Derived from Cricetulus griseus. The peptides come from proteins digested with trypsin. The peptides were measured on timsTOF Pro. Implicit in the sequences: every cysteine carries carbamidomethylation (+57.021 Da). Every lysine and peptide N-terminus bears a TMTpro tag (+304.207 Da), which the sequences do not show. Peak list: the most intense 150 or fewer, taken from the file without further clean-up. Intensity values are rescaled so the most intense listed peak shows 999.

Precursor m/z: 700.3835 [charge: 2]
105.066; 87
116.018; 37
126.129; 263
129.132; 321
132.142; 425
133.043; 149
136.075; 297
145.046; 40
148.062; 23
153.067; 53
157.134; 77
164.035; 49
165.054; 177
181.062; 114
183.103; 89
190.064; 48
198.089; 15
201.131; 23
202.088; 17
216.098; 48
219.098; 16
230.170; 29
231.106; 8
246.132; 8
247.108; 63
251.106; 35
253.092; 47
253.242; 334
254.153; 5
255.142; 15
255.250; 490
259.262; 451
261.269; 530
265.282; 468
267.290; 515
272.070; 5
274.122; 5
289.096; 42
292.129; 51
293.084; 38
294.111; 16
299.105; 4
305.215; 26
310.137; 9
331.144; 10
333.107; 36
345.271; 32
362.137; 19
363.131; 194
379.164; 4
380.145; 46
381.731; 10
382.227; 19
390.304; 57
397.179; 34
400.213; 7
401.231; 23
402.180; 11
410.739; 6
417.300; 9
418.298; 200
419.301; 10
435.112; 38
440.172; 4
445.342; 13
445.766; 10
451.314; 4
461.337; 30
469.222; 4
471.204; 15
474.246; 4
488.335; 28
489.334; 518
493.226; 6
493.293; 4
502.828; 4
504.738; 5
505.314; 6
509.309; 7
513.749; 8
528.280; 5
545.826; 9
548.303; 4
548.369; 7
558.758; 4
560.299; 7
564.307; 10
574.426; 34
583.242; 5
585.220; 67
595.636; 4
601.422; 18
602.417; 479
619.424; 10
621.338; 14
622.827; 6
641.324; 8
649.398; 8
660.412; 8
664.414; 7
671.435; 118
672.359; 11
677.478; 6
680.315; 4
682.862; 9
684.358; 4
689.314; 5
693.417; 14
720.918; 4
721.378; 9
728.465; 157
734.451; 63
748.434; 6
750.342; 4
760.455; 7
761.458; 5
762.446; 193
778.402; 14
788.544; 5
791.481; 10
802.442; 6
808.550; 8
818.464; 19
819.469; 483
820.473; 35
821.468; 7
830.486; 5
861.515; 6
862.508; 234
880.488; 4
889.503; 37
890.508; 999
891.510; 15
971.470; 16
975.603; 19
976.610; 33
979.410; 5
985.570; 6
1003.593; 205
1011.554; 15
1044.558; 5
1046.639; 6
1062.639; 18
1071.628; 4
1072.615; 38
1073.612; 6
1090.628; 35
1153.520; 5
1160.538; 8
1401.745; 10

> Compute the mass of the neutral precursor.
1398.752 Da, from (m/z − 1.00728) × 2.

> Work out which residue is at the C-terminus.
Residue: tyrosine (Y).

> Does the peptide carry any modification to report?
No modifications to list.

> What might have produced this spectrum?
IAICGAISQY, almost certain, 99%

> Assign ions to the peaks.
310.14 is y2, 418.30 is b1, 489.33 is b2, 602.42 is b3, 762.45 is b4, 819.47 is b5, 890.51 is b6, 1003.59 is b7, 1090.63 is b8, 292.13 is y2-18, 379.16 is y3-18, 380.15 is y3-17, 493.23 is y4-17, 985.57 is b7-18, 1072.62 is b8-18, 390.30 is a1, 461.34 is a2, 574.43 is a3, 734.45 is a4, 791.48 is a5, 862.51 is a6, 975.60 is a7, 198.09 is internal SQ-18, 216.10 is internal SQ, 274.12 is internal IC, 289.10 is internal CGA, 331.14 is internal ICG, 402.18 is internal AICG, 133.04 is C(cam) immonium, 136.08 is Y immonium, 305.22 is cleaved tag, 126.13 is reporter, 129.13 is reporter, 132.14 is reporter, 419.30 is b1+i, 820.47 is b5+i, 891.51 is b6+i, 1073.61 is b8-18+i

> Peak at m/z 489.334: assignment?
The peak at m/z 489.334 is assigned to b2, which represents the first 2 residues (IA), charge 1+.

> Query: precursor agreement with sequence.
A theoretical m/z of 700.3824 puts the error at +1.6 ppm.

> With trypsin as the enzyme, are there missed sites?
No.